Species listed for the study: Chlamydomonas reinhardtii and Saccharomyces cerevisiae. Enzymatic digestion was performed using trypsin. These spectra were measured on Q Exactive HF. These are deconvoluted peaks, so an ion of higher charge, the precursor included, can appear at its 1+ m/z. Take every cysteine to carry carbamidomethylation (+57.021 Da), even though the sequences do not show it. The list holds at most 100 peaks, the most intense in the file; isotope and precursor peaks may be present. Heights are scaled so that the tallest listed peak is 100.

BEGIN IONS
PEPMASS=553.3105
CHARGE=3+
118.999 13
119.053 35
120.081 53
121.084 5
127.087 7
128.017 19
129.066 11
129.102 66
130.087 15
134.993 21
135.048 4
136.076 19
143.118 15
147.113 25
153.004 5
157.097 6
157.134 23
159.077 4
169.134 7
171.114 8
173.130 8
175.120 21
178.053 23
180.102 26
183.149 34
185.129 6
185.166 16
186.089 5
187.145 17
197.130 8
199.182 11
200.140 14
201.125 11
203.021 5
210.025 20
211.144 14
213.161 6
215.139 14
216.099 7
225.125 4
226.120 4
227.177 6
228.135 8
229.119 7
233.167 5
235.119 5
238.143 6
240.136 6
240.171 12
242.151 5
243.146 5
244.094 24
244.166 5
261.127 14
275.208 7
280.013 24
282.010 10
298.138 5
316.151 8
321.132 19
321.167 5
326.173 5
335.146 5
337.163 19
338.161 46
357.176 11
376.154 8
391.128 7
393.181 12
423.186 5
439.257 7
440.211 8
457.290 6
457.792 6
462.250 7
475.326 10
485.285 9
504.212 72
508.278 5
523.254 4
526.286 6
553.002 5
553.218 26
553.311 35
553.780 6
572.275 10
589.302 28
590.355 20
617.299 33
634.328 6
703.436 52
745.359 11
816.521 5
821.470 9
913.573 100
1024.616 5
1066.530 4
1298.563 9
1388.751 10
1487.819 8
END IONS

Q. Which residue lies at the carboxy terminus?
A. K (lysine).

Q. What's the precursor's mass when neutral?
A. 1656.910 Da; that is (m/z − 1.00728) times 3.

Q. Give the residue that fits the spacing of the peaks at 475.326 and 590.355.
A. They sit 115.029 apart, and that matches aspartate (D) (residue mass 115.027).

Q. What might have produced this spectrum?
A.
#1 LM[+15.9949]DQIQPIIDSLKK, 99%

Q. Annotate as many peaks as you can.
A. 913.573 y8, 504.212 b4, 129.102 y1-H2O, 703.436 y6, 553.311 p^3, 617.299 b5, 589.302 a5, 147.113 y1, 590.355 y5, 130.087 y1-NH3, 261.127 b2, 357.176 internal DQI, 745.359 b6, 475.326 y4, 440.211 b4-CH4SO, 376.154 b3, 316.151 internal IDS, 197.130 b2-CH4SO, 391.128 internal M[+15.9949]DQ, 275.208 y2, 439.257 internal PIID, 457.792 y8^2 isotope, 526.286 internal PIIDS, 457.290 y8^2, 816.521 y7, 298.138 internal IDS-H2O

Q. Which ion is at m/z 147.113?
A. m/z: 147.113 | Ion: y1 | Description: the last residue (K), charge 1+

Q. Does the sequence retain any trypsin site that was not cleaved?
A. After K13; 1 in total.